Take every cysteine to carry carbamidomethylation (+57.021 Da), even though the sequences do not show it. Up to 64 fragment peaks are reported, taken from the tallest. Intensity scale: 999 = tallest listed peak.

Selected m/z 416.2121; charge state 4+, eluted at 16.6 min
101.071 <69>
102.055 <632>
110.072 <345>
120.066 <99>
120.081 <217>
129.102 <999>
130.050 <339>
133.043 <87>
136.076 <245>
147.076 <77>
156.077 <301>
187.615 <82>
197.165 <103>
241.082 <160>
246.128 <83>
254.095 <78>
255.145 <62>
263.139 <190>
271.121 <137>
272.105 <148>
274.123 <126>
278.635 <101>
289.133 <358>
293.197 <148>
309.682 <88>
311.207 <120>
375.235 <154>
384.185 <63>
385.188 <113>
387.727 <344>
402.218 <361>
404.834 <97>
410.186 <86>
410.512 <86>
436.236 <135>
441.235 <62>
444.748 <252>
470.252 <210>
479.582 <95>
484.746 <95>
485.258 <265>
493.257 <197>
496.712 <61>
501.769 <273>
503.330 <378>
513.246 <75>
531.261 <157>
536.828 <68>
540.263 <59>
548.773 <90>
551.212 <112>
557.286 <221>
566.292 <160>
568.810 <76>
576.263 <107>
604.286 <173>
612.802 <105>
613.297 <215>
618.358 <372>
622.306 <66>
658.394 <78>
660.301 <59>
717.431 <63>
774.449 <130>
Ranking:
* KCLEENNGVDKRVT: 0.55
* KCIEENNGVDKRIS: 0.40
Measured neutral mass: 1660.819 Da
Fragment assignments for the leading candidate:
m/z 102.055: y1-H2O+
m/z 120.066: y1+
m/z 133.043: imm. C(cam)
m/z 246.128: int(CL-CO)
m/z 271.121: b2-H2O+
m/z 272.105: b2-NH3+
m/z 274.123: int(CL)
m/z 289.133: b2+
m/z 309.682: y5++
m/z 375.235: y3+
m/z 385.188: b3-NH3+
m/z 387.727: y7++
m/z 402.218: b3+
m/z 436.236: y8-NH3++
m/z 444.748: y8++
m/z 493.257: y9-NH3++
m/z 501.769: y9++
m/z 503.330: y4+
m/z 513.246: b4-H2O+
m/z 531.261: b4+
m/z 557.286: y10-H2O++
m/z 566.292: y10++
m/z 618.358: y5+
m/z 622.306: y11-NH3++
m/z 660.301: b5+
m/z 717.431: y6+
m/z 774.449: y7+

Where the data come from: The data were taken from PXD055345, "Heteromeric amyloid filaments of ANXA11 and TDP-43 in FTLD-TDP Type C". Sample origin: Homo sapiens. Experimental condition: material: prefrontal cortex, sarkosyl-insoluble filament extract; clinical group: FTLD-TDP type C; extract: sarkosyl-insoluble, chymotrypsin digest; fraction: 1. The protease used was chymotrypsin. Spectra were acquired by HCD fragmentation; the instrument was Q Exactive Plus.